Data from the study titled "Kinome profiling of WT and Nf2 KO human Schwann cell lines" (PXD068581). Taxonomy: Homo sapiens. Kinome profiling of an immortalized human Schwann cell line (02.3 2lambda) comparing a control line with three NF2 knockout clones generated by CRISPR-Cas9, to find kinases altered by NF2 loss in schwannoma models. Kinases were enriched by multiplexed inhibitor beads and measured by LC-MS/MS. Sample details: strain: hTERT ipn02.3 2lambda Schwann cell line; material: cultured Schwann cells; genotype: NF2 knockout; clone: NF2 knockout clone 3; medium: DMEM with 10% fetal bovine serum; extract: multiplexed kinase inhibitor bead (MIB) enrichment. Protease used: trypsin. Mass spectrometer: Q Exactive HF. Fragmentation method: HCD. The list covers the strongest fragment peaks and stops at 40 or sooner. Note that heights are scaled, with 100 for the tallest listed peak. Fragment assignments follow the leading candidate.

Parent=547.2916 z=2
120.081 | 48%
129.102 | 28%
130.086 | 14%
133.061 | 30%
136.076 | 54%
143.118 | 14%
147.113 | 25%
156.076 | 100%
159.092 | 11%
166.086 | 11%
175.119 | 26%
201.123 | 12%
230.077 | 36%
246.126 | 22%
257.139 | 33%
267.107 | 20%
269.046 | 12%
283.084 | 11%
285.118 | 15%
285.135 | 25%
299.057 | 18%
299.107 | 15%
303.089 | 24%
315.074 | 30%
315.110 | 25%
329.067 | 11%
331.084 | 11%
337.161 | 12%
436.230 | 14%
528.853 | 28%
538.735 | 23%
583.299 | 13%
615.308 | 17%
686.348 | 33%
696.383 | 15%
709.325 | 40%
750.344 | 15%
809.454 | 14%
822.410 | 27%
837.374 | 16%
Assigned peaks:
m/z 156.08: y1
m/z 285.12: y2
m/z 285.14: b2
m/z 583.30: b5
m/z 696.38: b6
m/z 267.11: y2-H2O
m/z 257.14: a2
m/z 120.08: Imm-F
Rank 1: HFGLQILEH, probability 99%
Formula: C51H76N14O13
Calculated mass: 1092.5716 Da
Error: -2.7 ppm
Cleavages seen: 5 of 8
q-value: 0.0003
Protein match: Exportin-5 (XPO5, Q9HAV4)
Measured neutral mass: 1092.569 Da
Termini: one end was not made by the enzyme
Residues whose order the peaks leave open: H1-F2, G3-Q5